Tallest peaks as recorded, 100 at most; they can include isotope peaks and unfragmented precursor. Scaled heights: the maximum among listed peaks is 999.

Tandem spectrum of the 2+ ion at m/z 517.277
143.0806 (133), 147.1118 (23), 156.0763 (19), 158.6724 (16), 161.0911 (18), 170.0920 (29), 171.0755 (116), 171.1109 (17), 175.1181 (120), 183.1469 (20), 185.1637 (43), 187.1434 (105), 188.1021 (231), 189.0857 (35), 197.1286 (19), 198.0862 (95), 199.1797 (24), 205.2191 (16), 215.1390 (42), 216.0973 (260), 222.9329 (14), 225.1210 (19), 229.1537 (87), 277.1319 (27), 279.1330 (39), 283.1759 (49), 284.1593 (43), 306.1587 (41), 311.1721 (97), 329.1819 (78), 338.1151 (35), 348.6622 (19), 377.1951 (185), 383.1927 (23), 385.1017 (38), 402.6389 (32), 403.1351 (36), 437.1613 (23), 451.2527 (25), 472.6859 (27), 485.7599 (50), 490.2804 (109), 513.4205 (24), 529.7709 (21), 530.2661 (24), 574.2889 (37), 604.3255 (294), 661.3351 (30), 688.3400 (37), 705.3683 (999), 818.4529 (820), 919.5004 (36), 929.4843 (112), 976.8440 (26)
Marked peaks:
y1 175.12
y2 306.16
y3 377.20
y4 490.28
y5 604.33
y6 705.37
y7 818.45
y8 919.50
b2 216.10
b3 329.18
y6-NH3 688.34
y8-H2O²⁺ 451.25
b2-H2O 198.09
b3-H2O 311.17
a2 188.10
int(TL-CO) 187.14
int(TL-H2O) 197.13
int(TL) 215.14
Call: NTLTNIAMR
Posterior probability: 99%
PTMs: none | Elemental formula: C42H76N14O14S | Explained intensity: 73% | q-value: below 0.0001 | Species: Homo sapiens | Observed mass: 1032.539 Da | Order not fixed by the main ion series: none

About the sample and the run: The sample analysed here came from Homo sapiens. Sample conditions: strain: HCT116; material: cells; treatment: doxorubicin and biotin; dose: doxorubicin 1 µM; biotin 50 µM; time: 24 h; medium: McCoy's 5A with dialyzed FBS; extract: streptavidin enrichment of biotinylated proteins. Enzymatic digestion was performed using trypsin. The experiment used Q Exactive as its mass spectrometer. The peak lists were processed by MaxQuant, which moves fragments of known charge to their 1+ m/z.